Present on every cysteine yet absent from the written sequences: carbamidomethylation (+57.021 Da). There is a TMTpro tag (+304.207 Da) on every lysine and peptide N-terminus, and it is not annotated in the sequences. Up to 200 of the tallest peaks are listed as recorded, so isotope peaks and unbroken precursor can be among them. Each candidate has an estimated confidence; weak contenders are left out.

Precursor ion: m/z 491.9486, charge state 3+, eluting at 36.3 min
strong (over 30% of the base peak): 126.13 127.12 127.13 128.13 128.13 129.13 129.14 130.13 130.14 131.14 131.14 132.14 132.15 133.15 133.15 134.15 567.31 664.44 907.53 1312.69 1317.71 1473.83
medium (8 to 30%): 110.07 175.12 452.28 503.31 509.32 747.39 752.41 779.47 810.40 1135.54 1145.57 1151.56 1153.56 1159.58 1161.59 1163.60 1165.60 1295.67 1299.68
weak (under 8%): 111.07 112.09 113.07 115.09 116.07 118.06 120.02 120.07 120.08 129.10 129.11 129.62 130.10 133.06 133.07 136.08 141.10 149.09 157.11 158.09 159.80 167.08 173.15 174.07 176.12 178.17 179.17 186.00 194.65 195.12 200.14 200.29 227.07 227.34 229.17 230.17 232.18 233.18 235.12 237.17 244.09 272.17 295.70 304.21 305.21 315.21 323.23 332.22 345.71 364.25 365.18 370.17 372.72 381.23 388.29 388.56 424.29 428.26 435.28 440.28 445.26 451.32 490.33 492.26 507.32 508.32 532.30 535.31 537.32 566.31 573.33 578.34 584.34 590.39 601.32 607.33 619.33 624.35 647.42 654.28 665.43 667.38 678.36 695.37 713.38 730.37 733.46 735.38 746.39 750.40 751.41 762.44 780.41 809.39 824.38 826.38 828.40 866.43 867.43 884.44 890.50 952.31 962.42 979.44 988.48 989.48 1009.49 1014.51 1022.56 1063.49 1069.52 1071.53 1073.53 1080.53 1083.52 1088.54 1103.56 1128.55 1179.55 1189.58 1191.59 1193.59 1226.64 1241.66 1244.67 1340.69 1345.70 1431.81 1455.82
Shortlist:
1) FDQN(deam)GKR - firm, 99%
Mods: deamidation on N4 | Elemental formula: C52[13C]14H106N14[15N]4O19 | Calculated monoisotopic mass: 1472.8233 Da | Mass error: +0.5 ppm | Source protein: Glutamate receptor 2 (Gria2, P19491) | Species: Rattus norvegicus
Ion assignments: 112.09 R-NH3 immonium; 120.08 F immonium; 126.13 reporter; 127.12 reporter; 127.13 reporter; 128.13 reporter; 128.13 reporter; 129.11 R immonium; 129.13 reporter; 129.14 reporter; 130.13 reporter; 130.14 reporter; 131.14 reporter; 131.14 reporter; 132.14 reporter; 132.15 reporter; 133.15 reporter; 133.15 reporter; 134.15 reporter; 157.11 y1-H2O; 158.09 y1-NH3; 175.12 y1; 176.12 y1 M+1; 295.70 y2-NH3++; 304.21 y2++; 305.21 intact tag; 424.29 a1; 452.28 b1; 567.31 b2; 590.39 y2-NH3; 647.42 y3-NH3; 664.44 y3; 667.38 a3; 695.37 b3; 762.44 y4-NH3; 779.47 y4; 810.40 b4; 867.43 b5; 890.50 y5-NH3; 907.53 y5; 1022.56 y6; 1473.83 precursor

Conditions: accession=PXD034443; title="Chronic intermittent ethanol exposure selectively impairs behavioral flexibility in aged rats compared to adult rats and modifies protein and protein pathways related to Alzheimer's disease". Taxon: Rattus norvegicus. Recorded for this sample: material: hippocampus; time: young adult (8 weeks old at start); tmt mix: ethanol gavage and water gavage rats; fraction: 4. Digest: trypsin. What were the spectra measured on? Q Exactive HF.